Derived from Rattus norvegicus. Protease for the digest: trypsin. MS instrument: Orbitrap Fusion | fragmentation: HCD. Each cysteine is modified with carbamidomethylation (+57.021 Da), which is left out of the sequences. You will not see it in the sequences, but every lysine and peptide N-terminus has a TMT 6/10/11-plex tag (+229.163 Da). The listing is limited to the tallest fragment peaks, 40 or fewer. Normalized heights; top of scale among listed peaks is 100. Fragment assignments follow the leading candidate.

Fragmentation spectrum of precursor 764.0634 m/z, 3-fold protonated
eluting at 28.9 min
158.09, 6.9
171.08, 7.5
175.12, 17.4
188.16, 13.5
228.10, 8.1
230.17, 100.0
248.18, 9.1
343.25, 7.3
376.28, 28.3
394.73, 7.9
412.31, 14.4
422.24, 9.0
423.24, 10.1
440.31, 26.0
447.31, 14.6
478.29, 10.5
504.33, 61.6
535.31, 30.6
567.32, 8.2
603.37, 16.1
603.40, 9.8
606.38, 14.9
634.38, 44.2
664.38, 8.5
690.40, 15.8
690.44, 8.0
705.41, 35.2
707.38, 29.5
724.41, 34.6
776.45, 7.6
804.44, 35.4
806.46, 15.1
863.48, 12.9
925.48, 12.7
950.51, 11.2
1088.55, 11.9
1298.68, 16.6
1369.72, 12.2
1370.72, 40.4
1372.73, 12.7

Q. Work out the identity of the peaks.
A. 230.17 tag ion, 504.33 y3, 634.38 b4, 705.41 b5, 535.31 b3, 376.28 y1, 806.46 b6, 606.38 a4, 447.31 y2, 863.48 b7, 950.51 b8, 478.29 b2, 603.40 y4, 690.44 y5

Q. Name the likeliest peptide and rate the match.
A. FTGVATGSTGSTGSCSVGAK
Probability correct: 0.99
Could also be: nothing close

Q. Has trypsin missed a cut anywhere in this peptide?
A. Zero.

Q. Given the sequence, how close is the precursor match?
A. theoretical_mz=764.0632; error=+0.3 ppm.